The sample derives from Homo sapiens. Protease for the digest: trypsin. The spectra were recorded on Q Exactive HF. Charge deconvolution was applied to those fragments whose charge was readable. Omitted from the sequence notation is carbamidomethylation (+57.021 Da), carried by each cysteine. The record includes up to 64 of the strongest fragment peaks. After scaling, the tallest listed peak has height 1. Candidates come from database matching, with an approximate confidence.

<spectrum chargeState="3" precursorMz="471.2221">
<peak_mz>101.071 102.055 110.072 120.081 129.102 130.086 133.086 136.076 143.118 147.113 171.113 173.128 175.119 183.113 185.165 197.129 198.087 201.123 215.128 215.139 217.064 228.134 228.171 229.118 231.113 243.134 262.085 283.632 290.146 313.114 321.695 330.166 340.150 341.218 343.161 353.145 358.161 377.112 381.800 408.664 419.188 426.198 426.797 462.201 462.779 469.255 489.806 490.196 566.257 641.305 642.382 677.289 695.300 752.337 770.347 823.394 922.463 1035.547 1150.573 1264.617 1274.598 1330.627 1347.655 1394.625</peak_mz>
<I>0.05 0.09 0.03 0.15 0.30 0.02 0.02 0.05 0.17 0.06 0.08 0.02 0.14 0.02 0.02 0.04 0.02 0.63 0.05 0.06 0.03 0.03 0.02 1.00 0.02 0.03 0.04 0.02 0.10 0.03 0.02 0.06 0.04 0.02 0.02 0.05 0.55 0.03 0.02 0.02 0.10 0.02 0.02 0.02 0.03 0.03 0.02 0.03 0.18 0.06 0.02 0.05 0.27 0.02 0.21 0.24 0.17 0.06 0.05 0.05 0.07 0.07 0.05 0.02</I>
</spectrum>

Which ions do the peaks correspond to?
175.119 is y1 | 290.146 is y2 | 419.188 is y3 | 566.257 is y4 | 283.632 is y4^2 | 695.300 is y5 | 823.394 is y6 | 922.463 is y7 | 1035.547 is y8 | 1150.573 is y9 | 1264.617 is y10 | 262.085 is b2 | 377.112 is b3 | 490.196 is b4 | 677.289 is y5-H2O | 198.087 is b2-CH4SO | 313.114 is b3-CH4SO | 426.198 is b4-CH4SO | 462.201 is a4 | 343.161 is internal NDI | 102.055 is imm(E) | 120.081 is imm(F)

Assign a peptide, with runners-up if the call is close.
1. M(ox)NDIVKEFEDR | 0.99

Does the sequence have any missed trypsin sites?
1, on the C-terminal side of K6.

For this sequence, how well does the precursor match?
The calculated m/z comes out at 471.2223, for an error of -0.3 ppm.